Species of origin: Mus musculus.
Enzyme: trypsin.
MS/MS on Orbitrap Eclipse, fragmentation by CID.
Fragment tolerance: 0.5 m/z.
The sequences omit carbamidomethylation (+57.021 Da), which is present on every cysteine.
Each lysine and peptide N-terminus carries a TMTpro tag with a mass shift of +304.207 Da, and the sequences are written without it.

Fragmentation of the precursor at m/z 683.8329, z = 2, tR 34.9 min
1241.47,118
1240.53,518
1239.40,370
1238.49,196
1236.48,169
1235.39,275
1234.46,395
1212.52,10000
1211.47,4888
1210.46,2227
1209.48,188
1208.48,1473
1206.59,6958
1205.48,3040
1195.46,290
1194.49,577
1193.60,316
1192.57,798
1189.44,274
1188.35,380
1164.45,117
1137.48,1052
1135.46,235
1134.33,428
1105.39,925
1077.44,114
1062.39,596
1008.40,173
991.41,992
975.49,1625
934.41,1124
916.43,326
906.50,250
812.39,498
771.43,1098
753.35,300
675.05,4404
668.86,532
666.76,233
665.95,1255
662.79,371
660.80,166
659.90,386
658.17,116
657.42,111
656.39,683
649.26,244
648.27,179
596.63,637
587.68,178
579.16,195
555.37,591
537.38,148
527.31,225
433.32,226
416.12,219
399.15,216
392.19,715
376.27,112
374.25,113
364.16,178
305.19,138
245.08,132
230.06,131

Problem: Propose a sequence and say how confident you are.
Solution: SYESYGNSR
Confidence: confident, 99%
Other contenders: none

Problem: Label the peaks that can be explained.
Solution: 675.05 is prec-H2O++; 975.49 is y8; 934.41 is b5; 771.43 is b4; 991.41 is b6; 1105.39 is b7; 1192.57 is b8; 392.19 is b1; 656.39 is a3; 555.37 is b2; 812.39 is y7; 916.43 is b5-H2O; 1193.60 is b8 iso1; 753.35 is b4-H2O; 906.50 is a5; 433.32 is y4; 527.31 is a2; 416.12 is y4-NH3

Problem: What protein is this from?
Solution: RNA-binding motif protein, X chromosome (Rbmx, Q9WV02), residues 284 to 292; number of other genes with the same peptide: 2.

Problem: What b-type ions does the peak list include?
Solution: b1, b2, b4, b5, b6, b7 and b8.

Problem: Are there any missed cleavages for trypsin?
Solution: Zero.